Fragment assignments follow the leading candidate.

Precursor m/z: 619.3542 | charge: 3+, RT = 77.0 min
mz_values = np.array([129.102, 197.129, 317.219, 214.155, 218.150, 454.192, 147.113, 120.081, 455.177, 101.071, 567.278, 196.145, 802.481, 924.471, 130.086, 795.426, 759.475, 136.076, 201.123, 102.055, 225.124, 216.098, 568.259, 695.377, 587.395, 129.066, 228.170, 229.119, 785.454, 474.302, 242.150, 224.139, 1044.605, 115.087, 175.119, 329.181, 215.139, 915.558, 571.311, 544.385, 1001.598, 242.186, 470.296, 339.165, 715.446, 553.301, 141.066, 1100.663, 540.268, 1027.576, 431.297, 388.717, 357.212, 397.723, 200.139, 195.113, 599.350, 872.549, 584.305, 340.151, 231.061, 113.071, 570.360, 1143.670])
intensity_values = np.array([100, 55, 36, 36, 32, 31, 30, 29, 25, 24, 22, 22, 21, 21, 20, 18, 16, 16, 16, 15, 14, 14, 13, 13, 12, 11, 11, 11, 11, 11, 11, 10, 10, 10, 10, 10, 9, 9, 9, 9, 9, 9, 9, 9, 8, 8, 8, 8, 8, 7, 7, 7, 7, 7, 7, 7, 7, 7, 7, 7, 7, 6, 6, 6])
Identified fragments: {"147.11": "y1 +K", "218.15": "y2 +A", "317.22": "y3 +V", "474.30": "y4 +R(+0.98)", "587.40": "y5 +L", "715.45": "y6 +Q", "802.48": "y7 +S", "915.56": "y8 +L", "1044.61": "y9 +E", "1143.67": "y10 +V", "242.15": "b2 +QL", "571.31": "b10²⁺", "129.10": "y1-H2O", "130.09": "y1-NH3", "200.14": "y2-H2O", "201.12": "y2-NH3", "570.36": "y5-NH3", "785.45": "y7-NH3", "1027.58": "y9-NH3", "224.14": "b2-H2O", "225.12": "b2-NH3", "339.17": "b3-H2O", "340.15": "b3-NH3", "454.19": "b4-H2O", "455.18": "b4-NH3", "567.28": "b5-H2O", "568.26": "b5-NH3", "695.38": "b6-H2O", "795.43": "b7-NH3", "397.72": "b7-H2O²⁺", "924.47": "b8-NH3", "101.07": "a1", "214.16": "a2", "329.18": "a3", "216.10": "internal-SQ", "228.17": "internal-KV", "229.12": "internal-LD", "231.06": "internal-DD", "242.19": "internal-LK", "357.21": "internal-DLK", "470.30": "internal-LKVE", "102.06": "imm(E)"}
Peptide: QLDDLKVELSQLR(+0.98)VAK
Match probability: 95%
Chemical formula: C81H142N22O27
Monoisotopic mass: 1855.0415 Da
Error: -0.4 ppm
Matched intensity: 72%
Cleavages seen: 11 of 15
Source protein: Large ribosomal subunit protein uL29 (RPL35, P42766)
Species: Homo sapiens
Precursor neutral mass: 1855.041 Da
Order not fixed by the main ion series: Q1-L2, D3-K6

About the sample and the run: Taxon: Homo sapiens. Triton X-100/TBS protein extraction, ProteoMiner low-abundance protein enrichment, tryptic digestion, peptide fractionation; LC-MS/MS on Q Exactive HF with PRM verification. Sample conditions: material: colon tissue; method: LC-MS/MS, Q Exactive HF. Digested with trypsin. MS/MS fragmentation: HCD.